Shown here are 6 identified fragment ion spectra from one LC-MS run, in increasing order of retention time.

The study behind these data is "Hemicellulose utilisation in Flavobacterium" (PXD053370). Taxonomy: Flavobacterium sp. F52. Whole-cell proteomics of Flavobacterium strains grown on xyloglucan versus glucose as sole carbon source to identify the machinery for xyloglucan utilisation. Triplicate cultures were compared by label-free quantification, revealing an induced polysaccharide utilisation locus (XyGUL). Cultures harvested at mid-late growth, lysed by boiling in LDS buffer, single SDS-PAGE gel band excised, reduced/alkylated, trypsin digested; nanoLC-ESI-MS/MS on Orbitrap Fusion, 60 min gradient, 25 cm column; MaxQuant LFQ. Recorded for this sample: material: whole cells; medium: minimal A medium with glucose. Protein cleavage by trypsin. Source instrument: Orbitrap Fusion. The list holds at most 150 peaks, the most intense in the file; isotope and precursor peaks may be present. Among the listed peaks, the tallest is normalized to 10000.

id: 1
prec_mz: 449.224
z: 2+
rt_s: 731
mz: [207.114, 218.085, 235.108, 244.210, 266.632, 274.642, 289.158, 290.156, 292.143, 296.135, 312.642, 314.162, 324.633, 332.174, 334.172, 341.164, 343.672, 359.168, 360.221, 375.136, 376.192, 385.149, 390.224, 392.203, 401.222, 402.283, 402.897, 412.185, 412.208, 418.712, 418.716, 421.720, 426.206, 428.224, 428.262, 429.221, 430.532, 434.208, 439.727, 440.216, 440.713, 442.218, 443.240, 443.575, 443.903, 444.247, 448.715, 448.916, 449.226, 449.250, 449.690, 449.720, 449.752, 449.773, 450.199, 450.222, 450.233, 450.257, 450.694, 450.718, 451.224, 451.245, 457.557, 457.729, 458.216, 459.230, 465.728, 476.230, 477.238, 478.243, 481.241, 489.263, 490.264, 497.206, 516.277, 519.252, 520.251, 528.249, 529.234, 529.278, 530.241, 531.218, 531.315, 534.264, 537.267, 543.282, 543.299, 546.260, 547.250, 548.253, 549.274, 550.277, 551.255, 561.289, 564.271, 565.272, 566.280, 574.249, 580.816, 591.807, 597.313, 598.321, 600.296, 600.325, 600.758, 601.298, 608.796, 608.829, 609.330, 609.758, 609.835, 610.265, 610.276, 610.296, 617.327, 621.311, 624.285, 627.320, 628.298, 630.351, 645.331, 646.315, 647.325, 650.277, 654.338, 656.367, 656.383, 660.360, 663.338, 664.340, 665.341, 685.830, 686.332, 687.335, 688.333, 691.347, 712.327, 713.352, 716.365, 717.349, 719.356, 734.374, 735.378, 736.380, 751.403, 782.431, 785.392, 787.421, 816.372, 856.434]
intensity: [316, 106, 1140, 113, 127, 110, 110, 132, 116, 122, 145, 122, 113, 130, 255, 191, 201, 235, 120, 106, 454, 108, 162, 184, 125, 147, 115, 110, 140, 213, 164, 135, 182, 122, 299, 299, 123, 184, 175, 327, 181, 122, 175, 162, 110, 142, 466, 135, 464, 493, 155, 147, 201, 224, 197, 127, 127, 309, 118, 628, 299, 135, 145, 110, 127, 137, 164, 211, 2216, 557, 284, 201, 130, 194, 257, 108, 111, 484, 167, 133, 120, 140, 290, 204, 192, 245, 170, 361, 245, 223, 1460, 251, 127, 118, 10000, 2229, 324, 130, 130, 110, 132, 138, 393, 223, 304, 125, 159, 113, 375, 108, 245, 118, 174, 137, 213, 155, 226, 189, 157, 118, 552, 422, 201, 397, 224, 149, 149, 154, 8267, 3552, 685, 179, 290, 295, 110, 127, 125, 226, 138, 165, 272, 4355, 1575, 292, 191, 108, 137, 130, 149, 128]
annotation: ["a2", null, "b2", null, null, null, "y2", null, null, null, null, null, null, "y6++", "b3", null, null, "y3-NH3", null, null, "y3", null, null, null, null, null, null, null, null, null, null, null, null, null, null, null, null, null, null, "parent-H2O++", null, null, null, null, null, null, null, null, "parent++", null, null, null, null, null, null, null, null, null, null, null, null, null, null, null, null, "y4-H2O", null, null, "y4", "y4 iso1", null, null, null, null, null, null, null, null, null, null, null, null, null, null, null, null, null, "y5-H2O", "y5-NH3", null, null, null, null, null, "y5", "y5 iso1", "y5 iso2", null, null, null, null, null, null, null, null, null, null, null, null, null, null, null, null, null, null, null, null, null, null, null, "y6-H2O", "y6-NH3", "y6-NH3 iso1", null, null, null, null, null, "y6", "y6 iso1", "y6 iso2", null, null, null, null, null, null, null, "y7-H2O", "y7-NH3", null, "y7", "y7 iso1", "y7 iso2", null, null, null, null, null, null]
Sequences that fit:
1) YAVSTSNR: 99%

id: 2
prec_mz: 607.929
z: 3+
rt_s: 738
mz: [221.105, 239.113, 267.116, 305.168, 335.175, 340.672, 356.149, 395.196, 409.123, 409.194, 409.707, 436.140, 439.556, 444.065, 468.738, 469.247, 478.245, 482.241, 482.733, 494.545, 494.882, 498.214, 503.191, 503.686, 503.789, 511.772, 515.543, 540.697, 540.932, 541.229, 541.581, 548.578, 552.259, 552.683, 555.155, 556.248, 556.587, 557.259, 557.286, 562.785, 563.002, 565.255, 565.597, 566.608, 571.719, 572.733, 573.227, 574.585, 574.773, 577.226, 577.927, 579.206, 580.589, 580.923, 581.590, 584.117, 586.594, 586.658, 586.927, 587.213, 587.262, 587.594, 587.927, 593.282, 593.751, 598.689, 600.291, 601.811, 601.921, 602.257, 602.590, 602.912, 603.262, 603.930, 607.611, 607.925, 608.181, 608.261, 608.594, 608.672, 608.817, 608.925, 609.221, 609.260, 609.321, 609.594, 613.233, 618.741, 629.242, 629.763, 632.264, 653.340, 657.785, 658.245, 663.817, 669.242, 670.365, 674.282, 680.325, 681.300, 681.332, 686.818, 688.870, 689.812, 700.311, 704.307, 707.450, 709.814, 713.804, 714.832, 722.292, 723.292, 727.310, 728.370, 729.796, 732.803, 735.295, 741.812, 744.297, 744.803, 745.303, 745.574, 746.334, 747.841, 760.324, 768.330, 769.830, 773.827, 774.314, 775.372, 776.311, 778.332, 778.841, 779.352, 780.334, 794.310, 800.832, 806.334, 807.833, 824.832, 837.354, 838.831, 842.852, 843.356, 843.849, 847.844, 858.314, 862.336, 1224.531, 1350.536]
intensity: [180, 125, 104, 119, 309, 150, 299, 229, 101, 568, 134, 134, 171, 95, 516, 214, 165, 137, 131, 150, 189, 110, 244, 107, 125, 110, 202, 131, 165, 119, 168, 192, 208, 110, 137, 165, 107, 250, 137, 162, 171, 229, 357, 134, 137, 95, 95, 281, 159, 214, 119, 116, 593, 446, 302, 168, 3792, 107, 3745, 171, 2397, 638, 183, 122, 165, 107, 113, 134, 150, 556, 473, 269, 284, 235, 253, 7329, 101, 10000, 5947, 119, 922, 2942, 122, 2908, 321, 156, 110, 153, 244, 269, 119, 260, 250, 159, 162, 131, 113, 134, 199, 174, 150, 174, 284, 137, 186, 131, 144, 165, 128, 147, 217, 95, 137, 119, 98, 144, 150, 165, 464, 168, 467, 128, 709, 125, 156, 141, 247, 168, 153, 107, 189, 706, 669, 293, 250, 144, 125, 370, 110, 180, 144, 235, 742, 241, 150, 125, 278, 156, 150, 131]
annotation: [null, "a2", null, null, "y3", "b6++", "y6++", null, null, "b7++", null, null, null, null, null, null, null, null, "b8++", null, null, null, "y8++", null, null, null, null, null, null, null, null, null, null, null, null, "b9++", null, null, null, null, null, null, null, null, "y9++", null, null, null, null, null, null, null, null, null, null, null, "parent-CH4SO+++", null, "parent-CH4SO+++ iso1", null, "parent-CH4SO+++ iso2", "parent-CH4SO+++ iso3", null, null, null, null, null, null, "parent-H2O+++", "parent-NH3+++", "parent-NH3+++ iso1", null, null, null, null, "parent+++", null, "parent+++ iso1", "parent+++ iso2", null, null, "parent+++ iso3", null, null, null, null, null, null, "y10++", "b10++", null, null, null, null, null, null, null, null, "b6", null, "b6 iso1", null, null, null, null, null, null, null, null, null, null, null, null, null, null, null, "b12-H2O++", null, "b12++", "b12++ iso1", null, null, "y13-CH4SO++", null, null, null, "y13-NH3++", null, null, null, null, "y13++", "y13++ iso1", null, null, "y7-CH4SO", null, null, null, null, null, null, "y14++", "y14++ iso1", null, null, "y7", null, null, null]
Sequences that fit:
1) HELKGDHFM(+15.99)M(+15.99)NDGMK: 99%

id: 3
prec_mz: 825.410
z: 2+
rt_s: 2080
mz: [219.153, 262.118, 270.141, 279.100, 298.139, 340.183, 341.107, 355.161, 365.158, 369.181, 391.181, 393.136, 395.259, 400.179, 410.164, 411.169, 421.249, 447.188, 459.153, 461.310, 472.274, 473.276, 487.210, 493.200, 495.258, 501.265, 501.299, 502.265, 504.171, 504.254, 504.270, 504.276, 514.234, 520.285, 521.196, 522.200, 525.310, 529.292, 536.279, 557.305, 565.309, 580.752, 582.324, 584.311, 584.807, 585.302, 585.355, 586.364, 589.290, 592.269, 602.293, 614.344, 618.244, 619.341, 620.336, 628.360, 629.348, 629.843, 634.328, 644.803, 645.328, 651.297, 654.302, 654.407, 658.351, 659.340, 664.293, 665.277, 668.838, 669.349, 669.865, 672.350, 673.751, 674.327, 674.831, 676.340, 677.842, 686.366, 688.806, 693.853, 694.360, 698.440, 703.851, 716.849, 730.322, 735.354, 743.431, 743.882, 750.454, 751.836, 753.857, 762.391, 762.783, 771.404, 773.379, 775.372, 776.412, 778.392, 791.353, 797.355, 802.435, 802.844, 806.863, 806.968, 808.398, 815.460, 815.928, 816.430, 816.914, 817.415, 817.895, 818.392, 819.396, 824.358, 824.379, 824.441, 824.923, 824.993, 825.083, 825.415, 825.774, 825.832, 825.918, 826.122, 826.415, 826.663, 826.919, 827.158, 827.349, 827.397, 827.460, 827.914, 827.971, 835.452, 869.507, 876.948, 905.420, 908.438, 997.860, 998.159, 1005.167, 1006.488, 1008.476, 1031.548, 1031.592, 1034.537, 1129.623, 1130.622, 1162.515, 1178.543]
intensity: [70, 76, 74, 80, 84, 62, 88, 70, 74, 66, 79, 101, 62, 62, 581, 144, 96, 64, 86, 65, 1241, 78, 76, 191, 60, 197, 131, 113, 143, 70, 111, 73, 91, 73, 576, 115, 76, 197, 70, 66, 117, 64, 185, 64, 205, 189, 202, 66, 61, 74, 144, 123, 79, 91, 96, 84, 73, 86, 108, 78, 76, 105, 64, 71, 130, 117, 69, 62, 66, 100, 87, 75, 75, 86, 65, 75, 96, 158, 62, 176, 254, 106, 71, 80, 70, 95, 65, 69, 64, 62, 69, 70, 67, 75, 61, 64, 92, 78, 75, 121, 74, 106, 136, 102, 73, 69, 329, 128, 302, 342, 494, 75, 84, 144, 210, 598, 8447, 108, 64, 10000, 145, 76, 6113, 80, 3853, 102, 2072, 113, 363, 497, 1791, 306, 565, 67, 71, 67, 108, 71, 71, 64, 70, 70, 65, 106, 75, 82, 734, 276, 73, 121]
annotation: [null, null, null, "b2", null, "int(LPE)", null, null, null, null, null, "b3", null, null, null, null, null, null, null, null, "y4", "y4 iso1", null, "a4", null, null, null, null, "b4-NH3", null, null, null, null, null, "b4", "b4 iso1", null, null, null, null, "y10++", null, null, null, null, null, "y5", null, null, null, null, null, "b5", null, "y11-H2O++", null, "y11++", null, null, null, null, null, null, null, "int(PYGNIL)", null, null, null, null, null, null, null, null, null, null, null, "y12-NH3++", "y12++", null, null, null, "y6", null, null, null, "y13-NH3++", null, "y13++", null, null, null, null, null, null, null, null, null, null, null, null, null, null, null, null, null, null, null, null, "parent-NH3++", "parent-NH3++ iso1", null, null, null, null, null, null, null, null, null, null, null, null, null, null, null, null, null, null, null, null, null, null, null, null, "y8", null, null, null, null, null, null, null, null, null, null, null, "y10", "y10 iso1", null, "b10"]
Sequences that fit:
1) YDNQPYGNILPEVK: 99%

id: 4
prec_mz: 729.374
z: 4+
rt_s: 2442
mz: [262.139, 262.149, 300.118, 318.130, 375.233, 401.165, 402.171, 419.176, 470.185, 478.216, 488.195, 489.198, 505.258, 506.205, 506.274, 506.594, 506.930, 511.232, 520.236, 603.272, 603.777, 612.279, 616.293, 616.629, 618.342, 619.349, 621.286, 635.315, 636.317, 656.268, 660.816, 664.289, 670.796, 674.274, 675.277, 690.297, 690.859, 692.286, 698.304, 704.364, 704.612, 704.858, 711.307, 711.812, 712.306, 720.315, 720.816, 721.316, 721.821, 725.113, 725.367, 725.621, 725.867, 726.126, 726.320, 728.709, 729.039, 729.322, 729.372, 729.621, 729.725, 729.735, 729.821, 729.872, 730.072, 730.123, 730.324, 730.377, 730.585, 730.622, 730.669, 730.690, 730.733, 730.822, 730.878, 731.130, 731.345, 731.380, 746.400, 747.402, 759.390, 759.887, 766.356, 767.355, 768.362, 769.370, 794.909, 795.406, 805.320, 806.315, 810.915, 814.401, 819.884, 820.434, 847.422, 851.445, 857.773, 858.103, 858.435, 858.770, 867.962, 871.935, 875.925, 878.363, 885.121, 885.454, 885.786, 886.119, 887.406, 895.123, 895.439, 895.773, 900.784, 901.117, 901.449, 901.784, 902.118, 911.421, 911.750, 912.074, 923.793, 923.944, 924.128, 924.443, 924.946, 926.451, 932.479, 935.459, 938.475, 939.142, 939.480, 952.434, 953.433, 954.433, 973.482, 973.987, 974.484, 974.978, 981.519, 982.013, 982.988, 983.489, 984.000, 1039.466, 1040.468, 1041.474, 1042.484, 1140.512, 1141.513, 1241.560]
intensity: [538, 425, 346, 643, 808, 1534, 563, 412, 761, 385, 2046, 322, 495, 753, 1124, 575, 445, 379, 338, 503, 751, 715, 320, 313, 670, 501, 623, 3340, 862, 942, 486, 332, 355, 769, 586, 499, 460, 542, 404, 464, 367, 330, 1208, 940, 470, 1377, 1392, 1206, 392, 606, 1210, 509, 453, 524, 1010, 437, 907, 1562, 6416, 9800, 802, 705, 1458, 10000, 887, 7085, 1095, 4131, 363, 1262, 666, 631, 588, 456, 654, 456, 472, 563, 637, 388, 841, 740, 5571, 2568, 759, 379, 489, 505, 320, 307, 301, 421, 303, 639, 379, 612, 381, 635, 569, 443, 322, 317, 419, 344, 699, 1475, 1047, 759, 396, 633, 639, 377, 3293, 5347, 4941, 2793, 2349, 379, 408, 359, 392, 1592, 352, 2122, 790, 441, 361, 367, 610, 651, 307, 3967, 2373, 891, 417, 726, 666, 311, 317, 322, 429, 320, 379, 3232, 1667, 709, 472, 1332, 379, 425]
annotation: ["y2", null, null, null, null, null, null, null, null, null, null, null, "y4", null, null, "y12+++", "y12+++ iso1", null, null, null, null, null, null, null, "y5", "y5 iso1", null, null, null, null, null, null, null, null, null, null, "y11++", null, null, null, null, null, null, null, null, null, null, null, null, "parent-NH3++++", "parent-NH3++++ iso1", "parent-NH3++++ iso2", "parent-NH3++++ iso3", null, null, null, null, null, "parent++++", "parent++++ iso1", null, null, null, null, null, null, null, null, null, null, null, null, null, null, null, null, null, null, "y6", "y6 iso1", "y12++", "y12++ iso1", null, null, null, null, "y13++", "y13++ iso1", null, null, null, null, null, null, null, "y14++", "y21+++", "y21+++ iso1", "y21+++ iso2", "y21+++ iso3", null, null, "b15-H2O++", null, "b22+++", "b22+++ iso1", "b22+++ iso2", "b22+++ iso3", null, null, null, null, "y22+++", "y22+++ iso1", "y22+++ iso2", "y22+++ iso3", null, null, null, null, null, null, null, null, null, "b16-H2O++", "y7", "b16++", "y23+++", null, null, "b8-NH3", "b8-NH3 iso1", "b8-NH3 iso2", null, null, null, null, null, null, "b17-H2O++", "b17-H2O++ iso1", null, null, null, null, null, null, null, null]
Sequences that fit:
1) TIENPREEMLLAHFSTIWQIKDDK: 99%
Probable co-eluting peptide: TDTTSWMEMISR, 2+, precursor 729.32. Ions: y2 = 262.149; b3 = 318.130; y3 = 375.233; b4 = 419.176; b5 = 506.205; y4 = 506.274; y5 = 635.315; b6 = 692.286; y6 = 766.356; y8 = 1039.466; y9 = 1140.512; y10 = 1241.560

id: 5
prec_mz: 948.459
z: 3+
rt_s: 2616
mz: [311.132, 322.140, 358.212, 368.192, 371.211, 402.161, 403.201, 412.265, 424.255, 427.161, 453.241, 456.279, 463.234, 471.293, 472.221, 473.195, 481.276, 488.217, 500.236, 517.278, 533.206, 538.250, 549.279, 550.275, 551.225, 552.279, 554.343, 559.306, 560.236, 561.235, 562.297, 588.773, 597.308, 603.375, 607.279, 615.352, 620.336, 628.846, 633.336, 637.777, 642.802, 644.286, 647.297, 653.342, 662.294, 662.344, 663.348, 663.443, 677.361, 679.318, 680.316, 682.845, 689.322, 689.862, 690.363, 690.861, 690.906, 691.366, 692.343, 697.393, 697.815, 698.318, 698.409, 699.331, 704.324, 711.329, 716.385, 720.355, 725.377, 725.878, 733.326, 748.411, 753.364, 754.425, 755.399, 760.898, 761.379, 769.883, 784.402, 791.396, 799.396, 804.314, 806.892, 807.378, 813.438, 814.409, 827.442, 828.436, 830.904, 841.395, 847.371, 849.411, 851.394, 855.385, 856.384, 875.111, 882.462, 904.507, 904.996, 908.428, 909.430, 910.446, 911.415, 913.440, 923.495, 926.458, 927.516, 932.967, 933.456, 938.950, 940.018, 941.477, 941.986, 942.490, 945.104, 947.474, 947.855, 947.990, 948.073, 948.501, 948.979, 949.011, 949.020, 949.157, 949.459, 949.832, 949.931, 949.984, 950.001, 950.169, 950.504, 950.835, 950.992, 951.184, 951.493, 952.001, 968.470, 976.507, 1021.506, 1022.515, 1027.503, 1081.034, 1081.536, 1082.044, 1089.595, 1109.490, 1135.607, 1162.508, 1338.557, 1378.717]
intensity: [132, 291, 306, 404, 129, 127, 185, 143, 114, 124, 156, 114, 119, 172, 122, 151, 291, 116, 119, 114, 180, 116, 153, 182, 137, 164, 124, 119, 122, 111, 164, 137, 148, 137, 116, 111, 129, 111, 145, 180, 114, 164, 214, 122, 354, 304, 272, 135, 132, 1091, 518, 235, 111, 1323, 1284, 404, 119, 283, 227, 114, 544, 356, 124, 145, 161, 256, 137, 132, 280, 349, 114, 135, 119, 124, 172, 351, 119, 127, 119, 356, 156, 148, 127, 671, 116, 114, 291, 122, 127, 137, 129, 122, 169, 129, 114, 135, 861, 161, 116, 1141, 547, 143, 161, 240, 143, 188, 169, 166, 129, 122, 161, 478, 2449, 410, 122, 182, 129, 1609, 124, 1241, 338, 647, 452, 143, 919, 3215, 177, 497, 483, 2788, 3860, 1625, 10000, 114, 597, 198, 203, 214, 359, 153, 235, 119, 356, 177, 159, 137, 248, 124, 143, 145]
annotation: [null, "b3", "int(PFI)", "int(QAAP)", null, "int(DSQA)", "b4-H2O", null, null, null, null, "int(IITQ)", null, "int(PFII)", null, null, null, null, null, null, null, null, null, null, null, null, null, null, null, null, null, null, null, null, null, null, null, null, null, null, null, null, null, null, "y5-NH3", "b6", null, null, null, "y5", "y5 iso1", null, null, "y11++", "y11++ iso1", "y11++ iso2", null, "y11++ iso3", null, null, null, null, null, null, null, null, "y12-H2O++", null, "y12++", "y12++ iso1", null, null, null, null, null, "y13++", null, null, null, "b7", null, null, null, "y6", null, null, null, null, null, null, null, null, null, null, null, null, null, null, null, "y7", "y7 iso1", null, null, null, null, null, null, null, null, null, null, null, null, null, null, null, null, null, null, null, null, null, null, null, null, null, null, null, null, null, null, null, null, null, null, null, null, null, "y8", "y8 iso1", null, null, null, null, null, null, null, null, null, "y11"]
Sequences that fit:
1) AYSVQLEAMDSQAAPFIITQPEFMR: 90%

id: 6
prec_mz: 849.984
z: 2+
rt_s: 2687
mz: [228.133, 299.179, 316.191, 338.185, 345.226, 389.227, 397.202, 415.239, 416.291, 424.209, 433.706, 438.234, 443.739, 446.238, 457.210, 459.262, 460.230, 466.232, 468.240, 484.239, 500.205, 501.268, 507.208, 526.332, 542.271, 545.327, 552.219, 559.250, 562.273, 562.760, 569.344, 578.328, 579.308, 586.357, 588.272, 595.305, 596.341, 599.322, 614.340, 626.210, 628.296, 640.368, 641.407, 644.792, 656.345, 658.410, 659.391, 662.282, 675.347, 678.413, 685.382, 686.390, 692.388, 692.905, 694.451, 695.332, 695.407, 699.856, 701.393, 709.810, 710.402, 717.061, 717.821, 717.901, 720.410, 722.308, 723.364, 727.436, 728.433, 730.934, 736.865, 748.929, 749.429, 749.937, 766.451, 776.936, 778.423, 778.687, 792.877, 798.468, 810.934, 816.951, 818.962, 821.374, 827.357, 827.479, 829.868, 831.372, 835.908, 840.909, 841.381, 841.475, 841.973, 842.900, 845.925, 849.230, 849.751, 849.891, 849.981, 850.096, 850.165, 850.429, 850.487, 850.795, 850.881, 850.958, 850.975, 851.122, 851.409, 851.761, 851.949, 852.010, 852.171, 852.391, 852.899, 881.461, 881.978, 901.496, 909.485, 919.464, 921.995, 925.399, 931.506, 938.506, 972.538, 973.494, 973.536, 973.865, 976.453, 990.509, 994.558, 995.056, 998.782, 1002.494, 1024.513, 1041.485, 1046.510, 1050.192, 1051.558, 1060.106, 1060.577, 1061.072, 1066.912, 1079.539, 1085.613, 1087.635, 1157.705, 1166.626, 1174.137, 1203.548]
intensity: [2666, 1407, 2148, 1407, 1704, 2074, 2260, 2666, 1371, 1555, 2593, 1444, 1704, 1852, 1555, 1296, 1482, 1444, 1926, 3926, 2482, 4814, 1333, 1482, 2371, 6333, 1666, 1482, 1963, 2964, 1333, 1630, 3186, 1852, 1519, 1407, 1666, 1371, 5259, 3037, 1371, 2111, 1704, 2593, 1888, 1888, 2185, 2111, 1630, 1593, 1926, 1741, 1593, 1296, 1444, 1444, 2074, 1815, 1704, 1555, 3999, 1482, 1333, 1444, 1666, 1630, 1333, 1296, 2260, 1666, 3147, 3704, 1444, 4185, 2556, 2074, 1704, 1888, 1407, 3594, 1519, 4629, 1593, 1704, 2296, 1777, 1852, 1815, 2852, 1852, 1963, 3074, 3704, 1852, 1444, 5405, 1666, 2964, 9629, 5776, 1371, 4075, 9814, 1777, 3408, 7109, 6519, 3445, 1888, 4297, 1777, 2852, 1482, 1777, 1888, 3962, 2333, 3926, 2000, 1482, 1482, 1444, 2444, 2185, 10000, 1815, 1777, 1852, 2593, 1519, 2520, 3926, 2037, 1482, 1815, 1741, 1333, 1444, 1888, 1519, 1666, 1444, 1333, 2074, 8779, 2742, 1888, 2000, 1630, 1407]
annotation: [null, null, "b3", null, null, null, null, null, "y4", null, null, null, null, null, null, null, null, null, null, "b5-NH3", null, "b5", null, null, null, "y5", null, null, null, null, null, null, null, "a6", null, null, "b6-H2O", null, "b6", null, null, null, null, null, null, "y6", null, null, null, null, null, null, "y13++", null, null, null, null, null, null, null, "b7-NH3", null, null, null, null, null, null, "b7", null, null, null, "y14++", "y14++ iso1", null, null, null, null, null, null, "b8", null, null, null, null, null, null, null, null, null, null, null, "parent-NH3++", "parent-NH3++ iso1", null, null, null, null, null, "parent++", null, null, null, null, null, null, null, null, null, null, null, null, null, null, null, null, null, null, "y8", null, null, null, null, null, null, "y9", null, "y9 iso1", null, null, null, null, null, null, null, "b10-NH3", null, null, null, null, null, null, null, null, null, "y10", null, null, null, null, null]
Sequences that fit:
1) TTLANILANELEVGIK: 99%